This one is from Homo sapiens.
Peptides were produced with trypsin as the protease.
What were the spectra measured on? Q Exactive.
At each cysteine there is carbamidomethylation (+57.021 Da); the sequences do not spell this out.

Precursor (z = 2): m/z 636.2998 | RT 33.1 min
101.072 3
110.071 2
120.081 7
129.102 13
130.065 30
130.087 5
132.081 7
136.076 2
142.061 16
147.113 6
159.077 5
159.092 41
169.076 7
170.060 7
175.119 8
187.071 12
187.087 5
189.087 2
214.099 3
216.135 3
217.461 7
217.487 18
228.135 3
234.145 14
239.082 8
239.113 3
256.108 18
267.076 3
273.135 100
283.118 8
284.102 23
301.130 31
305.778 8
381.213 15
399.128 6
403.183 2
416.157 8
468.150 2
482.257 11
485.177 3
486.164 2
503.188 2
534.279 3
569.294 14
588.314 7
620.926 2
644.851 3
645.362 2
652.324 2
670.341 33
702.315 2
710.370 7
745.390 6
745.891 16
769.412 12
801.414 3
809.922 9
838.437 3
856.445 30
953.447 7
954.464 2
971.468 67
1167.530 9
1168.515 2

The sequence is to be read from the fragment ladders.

From precursor m/z 636.2998 and charge 2+, the neutral mass comes to 1270.585 Da.

Here is the y series, read from the C-terminus and starting from water plus a proton (19.018):
y1 147.113: +128.095 = K
y2 234.145: +87.032 = S
y3 381.213: +147.068 = F
y4 482.257: +101.044 = T
y5 569.294: +87.037 = S
y6 670.341: +101.047 = T
y7 769.412: +99.071 = V
y8 856.445: +87.033 = S
y9 971.468: +115.023 = D
Last y ion to MH+: 300.12 = a gap that could be H + Y, or N + W

In the b series, reading runs from the N-terminus and begins at a proton (1.007):
b2 301.130: +300.123 = a gap that could be H + Y, or N + W
b3 416.157: +115.027 = D
b4 503.188: +87.031 = S

Combined: <300.123>DSVTSTFSK. These steps give only the mass of each gap.

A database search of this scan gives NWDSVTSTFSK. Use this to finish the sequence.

NW weighs 300.122, for the gap of 300.123.
Peptide mass: 1270.583 Da (calculated).

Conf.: firm, 99%
Labelled peaks:
120.08,Imm-F
129.10,y(1)-18
130.09,y(1)-17
147.11,y(1)
159.09,Imm-W
189.09,internal-TS
216.14,y(2)-18
234.15,y(2)
273.14,a(2)
283.12,b(2)-18
284.10,b(2)-17
301.13,b(2)
381.21,y(3)
399.13,b(3)-17
403.18,internal-DSVT
416.16,b(3)
482.26,y(4)
485.18,b(4)-18
486.16,b(4)-17
503.19,b(4)
569.29,y(5)
652.32,y(6)-18
670.34,y(6)
769.41,y(7)
838.44,y(8)-18
856.45,y(8)
971.47,y(9)